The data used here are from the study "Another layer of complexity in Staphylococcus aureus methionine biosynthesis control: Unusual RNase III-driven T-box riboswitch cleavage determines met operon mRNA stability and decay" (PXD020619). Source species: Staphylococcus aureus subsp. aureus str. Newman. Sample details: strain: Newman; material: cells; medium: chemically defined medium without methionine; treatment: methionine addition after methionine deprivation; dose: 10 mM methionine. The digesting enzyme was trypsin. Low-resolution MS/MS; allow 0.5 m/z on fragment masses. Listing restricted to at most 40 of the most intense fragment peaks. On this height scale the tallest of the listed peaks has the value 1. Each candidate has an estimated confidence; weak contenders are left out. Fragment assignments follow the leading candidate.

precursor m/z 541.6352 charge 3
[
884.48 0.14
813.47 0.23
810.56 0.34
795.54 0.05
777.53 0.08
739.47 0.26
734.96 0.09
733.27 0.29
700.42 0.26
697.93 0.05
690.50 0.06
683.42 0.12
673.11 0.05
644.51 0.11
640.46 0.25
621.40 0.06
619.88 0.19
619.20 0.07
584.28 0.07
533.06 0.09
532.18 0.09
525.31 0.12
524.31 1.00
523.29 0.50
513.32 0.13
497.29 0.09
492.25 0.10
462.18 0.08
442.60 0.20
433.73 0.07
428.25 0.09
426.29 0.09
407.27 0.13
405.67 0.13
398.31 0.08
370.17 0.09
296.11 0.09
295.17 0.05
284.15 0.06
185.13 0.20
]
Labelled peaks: 284.15 y2 | 370.17 y6++ | 398.31 b7-H2O++ | 405.67 y7++ | 407.27 b7++ | 433.73 b8-H2O++ | 462.18 y8++ | 492.25 b9++ | 640.46 y5 | 683.42 b6-NH3 | 700.42 b6 | 734.96 b13++ | 739.47 y6 | 795.54 b7-H2O | 810.56 y7 | 813.47 b7 | 884.48 b8
Potential peptides:
1) QLLVDMIAVQDLEK[Label:13C(6)15N(2)], probability 0.90
Modifications: a heavy SILAC label on K14 | Elemental formula: C65[13C]6H123N15[15N]2O23S | Calculated mass: 1621.8840 Da | Mass error: -0.2 ppm | Cleavages seen: 6 of 13 | Protein's organism: Staphylococcus aureus | Precursor neutral mass: 1621.884 Da